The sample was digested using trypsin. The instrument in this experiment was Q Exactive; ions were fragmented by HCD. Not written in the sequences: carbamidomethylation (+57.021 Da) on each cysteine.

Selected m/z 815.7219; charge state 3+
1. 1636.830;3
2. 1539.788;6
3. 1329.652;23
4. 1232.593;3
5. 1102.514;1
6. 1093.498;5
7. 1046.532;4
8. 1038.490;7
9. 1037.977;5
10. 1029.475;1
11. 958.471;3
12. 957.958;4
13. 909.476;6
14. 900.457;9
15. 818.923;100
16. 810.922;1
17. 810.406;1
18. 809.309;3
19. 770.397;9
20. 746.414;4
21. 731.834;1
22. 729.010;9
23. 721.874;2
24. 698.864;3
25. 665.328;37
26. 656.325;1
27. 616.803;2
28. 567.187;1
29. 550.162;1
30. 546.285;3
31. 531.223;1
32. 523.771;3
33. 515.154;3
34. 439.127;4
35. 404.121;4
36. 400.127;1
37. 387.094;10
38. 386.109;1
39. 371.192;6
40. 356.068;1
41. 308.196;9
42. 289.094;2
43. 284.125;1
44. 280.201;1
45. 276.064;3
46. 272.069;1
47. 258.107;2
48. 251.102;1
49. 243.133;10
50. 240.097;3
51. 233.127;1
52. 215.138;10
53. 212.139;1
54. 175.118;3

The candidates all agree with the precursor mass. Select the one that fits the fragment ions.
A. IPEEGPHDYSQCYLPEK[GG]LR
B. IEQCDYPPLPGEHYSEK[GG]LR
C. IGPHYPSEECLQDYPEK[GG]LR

Choice B, IEQCDYPPLPGEHYSEK[GG]LR. The number of matched b and y ions is 1 for A, 21 for B and 2 for C.

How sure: very strong
What each peak is:
y(1)	175.12
y(5)	746.41
y(6)	909.48
y(7)	1046.53
y(7) 2+	523.77
y(9)	1232.59
y(9) 2+	616.80
y(10)	1329.65
y(10) 2+	665.33
y(11) 2+	721.87
y(12)	1539.79
y(12) 2+	770.40
y(13)	1636.83
y(13) 2+	818.92
y(14) 2+	900.46
y(15) 2+	957.96
y(16) 2+	1037.98
b(2)	243.13
b(3)	371.19
b(4)	531.22
b(6)	809.31
y(10)-H2O 2+	656.33
y(13)-NH3 2+	810.41
y(16)-NH3 2+	1029.48
y(17)-NH3 2+	1093.50
a(2)	215.14
internal-EQ-H2O	240.10
internal-YS	251.10
internal-EQ	258.11
internal-CD	276.06
internal-PGE	284.13
internal-QC	289.09
internal-PPL	308.20
internal-QCD	404.12
internal-CDY	439.13
internal-QCDY	567.19